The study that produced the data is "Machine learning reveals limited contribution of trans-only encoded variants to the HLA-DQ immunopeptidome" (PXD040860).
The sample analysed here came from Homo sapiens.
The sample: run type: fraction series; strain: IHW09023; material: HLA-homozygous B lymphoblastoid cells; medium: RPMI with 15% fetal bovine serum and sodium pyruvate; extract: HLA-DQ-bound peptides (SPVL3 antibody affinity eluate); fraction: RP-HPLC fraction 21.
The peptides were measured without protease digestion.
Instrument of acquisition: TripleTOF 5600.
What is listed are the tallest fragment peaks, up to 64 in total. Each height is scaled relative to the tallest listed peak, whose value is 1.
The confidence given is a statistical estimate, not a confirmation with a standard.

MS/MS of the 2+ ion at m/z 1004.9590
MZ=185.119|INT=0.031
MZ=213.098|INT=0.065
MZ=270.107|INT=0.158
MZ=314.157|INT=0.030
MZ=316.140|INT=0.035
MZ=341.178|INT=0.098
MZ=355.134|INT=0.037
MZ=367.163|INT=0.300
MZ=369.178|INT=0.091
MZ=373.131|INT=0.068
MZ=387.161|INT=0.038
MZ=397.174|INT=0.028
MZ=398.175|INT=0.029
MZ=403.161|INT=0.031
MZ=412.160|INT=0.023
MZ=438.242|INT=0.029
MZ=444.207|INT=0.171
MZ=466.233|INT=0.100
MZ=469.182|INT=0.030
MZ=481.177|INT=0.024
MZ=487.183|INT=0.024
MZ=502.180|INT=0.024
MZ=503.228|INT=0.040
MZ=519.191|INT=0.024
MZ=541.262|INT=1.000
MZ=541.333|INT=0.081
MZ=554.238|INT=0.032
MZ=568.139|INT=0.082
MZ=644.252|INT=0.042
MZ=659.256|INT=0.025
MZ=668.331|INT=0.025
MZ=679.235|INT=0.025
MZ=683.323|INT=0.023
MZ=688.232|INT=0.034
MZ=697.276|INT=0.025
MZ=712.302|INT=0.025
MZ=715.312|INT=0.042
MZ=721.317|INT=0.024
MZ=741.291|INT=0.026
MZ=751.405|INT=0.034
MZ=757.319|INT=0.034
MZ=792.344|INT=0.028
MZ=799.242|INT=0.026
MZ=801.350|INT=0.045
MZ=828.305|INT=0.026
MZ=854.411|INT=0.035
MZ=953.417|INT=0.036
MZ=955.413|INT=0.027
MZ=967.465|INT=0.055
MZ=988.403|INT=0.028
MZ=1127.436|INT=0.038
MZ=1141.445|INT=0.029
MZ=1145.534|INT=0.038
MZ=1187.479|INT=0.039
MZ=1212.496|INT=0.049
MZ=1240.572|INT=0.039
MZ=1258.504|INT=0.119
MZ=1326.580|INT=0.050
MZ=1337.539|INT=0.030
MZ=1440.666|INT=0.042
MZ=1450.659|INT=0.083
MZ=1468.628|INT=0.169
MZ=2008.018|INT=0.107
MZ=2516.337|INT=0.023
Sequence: AAGEEGEAGDEELPLPPGDVG
Certainty: 0.60
Assigned peaks:
444.207: y5+
541.262: y6+
751.405: y8+
644.252: b7+
1258.504: b13+
1468.628: b15+
697.276: b8-H2O+
1337.539: b14-H2O+
270.107: internal PGD
367.163: internal PPGD
369.178: internal PGDV